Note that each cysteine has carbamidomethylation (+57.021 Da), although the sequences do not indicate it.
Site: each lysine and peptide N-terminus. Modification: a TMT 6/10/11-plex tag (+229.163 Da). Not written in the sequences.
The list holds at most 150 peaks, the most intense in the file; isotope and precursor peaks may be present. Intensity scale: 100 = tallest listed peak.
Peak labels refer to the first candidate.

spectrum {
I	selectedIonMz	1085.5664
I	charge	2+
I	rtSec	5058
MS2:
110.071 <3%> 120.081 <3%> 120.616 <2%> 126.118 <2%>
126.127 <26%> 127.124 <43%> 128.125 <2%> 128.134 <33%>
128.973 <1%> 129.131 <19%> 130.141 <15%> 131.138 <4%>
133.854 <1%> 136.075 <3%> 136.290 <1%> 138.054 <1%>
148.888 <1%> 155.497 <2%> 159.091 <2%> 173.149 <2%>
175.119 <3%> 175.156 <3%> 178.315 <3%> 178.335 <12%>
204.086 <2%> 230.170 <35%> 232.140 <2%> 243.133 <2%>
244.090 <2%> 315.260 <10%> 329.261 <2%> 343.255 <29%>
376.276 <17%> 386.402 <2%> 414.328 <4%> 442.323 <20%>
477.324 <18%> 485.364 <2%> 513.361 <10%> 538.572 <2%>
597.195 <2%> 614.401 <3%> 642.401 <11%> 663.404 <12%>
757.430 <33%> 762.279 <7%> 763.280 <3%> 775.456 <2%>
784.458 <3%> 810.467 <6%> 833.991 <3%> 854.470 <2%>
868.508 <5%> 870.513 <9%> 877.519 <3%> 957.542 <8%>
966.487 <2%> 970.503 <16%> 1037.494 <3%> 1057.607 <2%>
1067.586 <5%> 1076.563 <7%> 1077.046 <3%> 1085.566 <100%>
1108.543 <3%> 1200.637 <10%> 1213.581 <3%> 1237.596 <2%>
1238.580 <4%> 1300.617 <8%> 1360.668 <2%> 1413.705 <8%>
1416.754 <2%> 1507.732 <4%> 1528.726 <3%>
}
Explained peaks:
mz,ion
120.081,Imm-F
126.118,tag reporter
126.127,tag reporter
127.124,tag reporter
128.125,tag reporter
128.134,tag reporter
129.131,tag reporter
130.141,tag reporter
131.138,tag reporter
159.091,Imm-W
230.170,intact tag
315.260,a1
343.255,b1
376.276,y1
414.328,a2
442.323,b2
477.324,y2
485.364,a3
513.361,b3
642.401,b4
663.404,y3
757.430,b5
810.467,y4
870.513,b6
957.542,b7
970.503,y5
1067.586,b8-H2O
1076.563,precursor-H2O++
1077.046,precursor-NH3++
1085.566,precursor++
1200.637,b9
1213.581,y7
1300.617,y8
1360.668,b10
1413.705,y9
1507.732,b11
1528.726,y10
Top hit: LVAEDLSQDCFWTK (99%)
PTMs: only the fixed ones | Elemental formula: C92[13C]8H154N20[15N]2O29S | Theoretical neutral mass: 2169.1182 Da | Mass error: +0.0 ppm | Bond coverage: 12 of 13 | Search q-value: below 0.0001 | Measured neutral mass: 2169.118 Da | Stretches of unproven order: Q8-D9

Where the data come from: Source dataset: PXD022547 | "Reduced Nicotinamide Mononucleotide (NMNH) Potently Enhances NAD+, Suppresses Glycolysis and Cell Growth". The sample material stems from Homo sapiens. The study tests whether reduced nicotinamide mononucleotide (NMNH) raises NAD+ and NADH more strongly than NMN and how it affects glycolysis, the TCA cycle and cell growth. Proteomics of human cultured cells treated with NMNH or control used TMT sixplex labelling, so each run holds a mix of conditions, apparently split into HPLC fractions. Conditions of this sample: material: cultured cells. Digestion: trypsin. Recorded with HCD fragmentation (instrument: Orbitrap Fusion Lumos).